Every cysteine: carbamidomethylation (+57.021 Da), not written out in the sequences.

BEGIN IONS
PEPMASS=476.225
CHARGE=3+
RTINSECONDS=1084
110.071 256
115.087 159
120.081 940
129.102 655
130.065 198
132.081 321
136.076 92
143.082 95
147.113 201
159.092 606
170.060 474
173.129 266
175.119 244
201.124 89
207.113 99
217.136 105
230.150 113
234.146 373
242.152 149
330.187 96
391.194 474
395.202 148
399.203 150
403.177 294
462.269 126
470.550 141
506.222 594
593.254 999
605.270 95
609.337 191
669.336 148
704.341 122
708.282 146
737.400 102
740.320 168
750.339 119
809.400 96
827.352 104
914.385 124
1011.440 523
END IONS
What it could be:
* WTKPSSFSDSER (confidence 99%)
Elemental formula: C62H91N17O22; Calculated monoisotopic mass: 1425.6525 Da; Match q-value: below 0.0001; Taxon: Mus musculus; Order not fixed by the main ion series: W1-K3, S10-E11
Fragment matches: y5+ at 593.254; F immonium at 120.081; W immonium at 159.092; y4+ at 506.222; y9+ at 1011.440; y3+ at 391.194; y1+ at 175.119; y6+ at 740.320; b3-NH3+ at 399.203; b6-H2O+ at 669.336; p-NH3+++ at 470.550; y8+ at 914.385; int. TK at 230.150; y7+ at 827.352

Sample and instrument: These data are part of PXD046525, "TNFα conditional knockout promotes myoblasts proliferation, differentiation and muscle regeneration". The biological material was derived from Mus musculus. Peptides were generated by digestion with trypsin. Setup: Orbitrap Exploris 480, HCD.